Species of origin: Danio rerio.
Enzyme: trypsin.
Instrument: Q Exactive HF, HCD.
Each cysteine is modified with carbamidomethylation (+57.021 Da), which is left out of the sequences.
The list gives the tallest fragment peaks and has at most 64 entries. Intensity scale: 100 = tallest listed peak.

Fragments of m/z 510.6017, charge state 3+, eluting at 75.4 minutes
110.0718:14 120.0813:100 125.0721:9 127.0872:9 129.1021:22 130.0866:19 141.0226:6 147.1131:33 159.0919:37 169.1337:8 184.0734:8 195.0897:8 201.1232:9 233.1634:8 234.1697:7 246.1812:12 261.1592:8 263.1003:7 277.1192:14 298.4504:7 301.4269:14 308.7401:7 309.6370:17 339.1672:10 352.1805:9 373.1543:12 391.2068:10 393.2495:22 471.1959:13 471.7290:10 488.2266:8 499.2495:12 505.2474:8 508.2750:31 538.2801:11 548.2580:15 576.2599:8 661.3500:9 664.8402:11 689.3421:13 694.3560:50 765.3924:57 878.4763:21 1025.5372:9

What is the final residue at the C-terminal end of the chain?
Lysine, i.e. K.

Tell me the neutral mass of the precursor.
Take the m/z, subtract 1.00728, multiply what remains by 3, and you get 1528.783 Da.

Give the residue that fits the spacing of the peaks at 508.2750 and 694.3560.
The gap equals 186.0810 and corresponds to tryptophan (W), which has a residue mass of 186.0793.

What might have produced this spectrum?
  NPVGHFLAWDFVK (confident)

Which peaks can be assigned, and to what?
| m/z | ion |
|---|---|
| 120.0813 | imm(F) |
| 765.3924 | b7 |
| 694.3560 | y5 |
| 159.0919 | imm(W) |
| 147.1131 | y1 |
| 508.2750 | y4 |
| 129.1021 | y1-H2O |
| 393.2495 | y3 |
| 878.4763 | y7 |
| 130.0866 | y1-NH3 |
| 110.0718 | imm(H) |
| 246.1812 | y2 |
| 538.2801 | internal PVGHF |
| 391.2068 | internal PVGH |
| 339.1672 | y5-NH3^2+ |
| 1025.5372 | y8 |
| 505.2474 | b5 |
| 488.2266 | b5-NH3 |
| 233.1634 | internal FL-CO |
| 261.1592 | internal FL |
| 263.1003 | internal DF |

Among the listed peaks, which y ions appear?
y1, y2, y3, y4, y5, y7 and y8.

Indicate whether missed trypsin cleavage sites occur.
Missed cleavages: none.

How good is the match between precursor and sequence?
Compared with the calculated m/z (510.6015), the error amounts to +0.4 ppm.